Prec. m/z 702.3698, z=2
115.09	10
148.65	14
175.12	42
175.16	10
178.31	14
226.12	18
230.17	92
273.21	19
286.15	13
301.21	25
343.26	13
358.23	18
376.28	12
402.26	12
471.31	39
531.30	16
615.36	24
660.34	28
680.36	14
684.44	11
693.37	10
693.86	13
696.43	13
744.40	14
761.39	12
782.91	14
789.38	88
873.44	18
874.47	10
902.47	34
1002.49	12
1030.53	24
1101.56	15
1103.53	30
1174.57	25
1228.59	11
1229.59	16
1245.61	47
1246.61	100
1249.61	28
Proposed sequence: [+229.1629]-ATEEEIQAQR
Probability: 0.99
Elemental formula: C55[13C]4H99N16[15N]O22
Calculated mass: 1402.7255 Da
Precursor error: -0.3 ppm
Share of listed intensity explained: 55%
Cleavages seen: 9 of 9
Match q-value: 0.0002
Observed mass: 1402.725 Da
Fragment matches: y1 = 175.12, tag ion = 230.17, a1 = 273.21, y2-NH3 = 286.15, b1 = 301.21, b2 = 402.26, b3 = 531.30, y5 = 615.36, b4 = 660.34, prec-H2O 2+ = 693.37, prec-NH3 2+ = 693.86, y6 = 744.40, a5 = 761.39, b5 = 789.38, y7 = 873.44, b6 = 902.47, y8 = 1002.49, b7 = 1030.53, b8 = 1101.56, y9 = 1103.53

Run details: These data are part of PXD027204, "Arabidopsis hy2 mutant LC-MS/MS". In terms of species, the sample is from Arabidopsis thaliana. Proteins were digested with trypsin. Note that the data were acquired on Orbitrap Fusion Lumos with HCD fragmentation.